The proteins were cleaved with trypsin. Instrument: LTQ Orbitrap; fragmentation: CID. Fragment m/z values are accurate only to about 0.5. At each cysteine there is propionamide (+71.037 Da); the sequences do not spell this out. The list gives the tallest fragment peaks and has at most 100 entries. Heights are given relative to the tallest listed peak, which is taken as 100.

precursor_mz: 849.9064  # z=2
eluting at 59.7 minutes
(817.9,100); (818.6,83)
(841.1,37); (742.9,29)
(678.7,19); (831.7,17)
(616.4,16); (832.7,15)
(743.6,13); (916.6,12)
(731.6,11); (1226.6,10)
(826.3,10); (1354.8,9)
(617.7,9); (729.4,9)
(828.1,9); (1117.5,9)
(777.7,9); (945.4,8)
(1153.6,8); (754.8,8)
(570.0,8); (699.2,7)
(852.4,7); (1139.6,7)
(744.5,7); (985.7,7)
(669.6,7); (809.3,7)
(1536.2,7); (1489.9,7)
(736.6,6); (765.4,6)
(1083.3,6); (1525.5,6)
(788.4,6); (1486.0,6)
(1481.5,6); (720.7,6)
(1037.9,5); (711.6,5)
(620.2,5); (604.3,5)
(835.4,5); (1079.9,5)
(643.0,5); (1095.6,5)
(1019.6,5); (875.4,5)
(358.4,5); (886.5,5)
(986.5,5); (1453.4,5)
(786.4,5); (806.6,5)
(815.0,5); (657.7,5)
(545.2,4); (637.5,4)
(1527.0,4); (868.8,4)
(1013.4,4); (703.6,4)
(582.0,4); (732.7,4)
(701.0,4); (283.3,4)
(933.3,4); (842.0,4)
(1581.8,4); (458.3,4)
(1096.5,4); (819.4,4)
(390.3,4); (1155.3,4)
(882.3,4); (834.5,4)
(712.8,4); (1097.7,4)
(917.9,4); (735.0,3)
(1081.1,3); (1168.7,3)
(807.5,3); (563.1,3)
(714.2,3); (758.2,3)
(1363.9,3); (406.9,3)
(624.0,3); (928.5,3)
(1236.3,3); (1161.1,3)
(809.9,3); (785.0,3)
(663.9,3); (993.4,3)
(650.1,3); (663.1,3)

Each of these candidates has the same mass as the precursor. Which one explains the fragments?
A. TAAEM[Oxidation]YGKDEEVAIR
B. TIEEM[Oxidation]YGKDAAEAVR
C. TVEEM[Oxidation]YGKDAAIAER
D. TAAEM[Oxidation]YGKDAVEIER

B, sequence TIEEM[Oxidation]YGKDAAEAVR.

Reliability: confident
Annotation:
ion	m/z
y6	616.4
y7	731.6
y9	916.6
y11	1226.6
y12++	678.7
y13++	742.9
b12	1354.8
b6-H2O	765.4
parent-H2O++	841.1
y7 M+1	732.7